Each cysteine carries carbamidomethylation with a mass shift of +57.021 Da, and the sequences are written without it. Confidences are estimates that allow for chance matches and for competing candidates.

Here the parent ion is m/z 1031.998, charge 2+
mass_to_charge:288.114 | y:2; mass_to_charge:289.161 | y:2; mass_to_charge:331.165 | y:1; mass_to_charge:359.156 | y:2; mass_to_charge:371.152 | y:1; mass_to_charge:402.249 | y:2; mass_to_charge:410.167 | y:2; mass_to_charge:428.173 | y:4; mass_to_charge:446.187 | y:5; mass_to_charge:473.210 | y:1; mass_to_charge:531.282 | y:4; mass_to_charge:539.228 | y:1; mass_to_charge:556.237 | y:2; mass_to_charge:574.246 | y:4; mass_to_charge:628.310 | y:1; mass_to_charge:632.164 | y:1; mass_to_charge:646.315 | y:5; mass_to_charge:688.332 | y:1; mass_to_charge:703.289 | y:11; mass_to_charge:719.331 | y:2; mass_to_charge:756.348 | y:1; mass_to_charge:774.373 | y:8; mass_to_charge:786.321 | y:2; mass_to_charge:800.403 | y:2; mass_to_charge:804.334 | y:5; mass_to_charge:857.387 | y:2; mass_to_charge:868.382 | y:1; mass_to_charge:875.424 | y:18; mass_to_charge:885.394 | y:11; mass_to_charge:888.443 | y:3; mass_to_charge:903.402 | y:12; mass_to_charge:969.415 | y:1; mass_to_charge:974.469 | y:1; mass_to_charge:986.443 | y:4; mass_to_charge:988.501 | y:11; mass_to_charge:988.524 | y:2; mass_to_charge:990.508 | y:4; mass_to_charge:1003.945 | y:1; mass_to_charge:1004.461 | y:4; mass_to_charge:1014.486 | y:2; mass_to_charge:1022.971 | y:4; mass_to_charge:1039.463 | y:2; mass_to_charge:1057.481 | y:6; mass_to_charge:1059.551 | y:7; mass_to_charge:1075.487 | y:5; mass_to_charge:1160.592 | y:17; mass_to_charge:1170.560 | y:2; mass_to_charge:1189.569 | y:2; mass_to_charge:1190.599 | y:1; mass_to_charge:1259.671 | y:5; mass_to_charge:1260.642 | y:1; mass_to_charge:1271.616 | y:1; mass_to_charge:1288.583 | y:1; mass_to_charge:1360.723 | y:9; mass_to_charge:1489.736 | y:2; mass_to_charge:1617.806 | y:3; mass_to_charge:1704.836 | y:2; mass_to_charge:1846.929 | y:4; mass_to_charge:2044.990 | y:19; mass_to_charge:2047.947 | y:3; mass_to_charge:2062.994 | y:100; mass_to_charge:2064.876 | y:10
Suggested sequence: TDAASQETVTALTQDELNR - confident
Modifications: none
Formula: C83H139N25O36
Calculated mass: 2061.9815 Da
Share of listed intensity explained: 80%
Source protein: FeS assembly SUF system protein (CCNA_01935, A0A0H3C9H0)
Residues: 2-20
Species: Caulobacter vibrioides
Precursor neutral mass: 2061.981 Da
Order not shown by the fragments: T1-D2, N18-R19
Labelled peaks: 2062.99 is precursor; 875.42 is y7; 1160.59 is y10; 903.40 is b9; 703.29 is b7; 988.50 is y8; 885.39 is b9-H2O; 1360.72 is y12; 774.37 is y6; 1059.55 is y9; 1057.48 is b11-H2O; 446.19 is b5; 646.32 is y5; 1075.49 is b11; 804.33 is b8; 1259.67 is y11; 1004.46 is b10; 428.17 is b5-H2O; 986.44 is b10-H2O; 1846.93 is y17; 531.28 is y4; 574.25 is b6; 888.44 is y16(2+); 1617.81 is y14; 786.32 is b8-H2O; 1489.74 is y13; 1704.84 is y15; 288.11 is b3; 289.16 is y2; 1170.56 is b12-H2O; 402.25 is y3; 359.16 is b4; 556.24 is b6-H2O; 800.40 is y14-H2O(2+); 1271.62 is b13-H2O; 628.31 is y5-H2O

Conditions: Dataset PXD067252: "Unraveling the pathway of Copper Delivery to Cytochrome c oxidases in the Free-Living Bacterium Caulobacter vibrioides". The specimen is from Caulobacter vibrioides NA1000. Experimental condition: strain: NA1000; material: whole cells. Proteins were subjected to digestion with trypsin. MS/MS acquired on timsTOF Pro.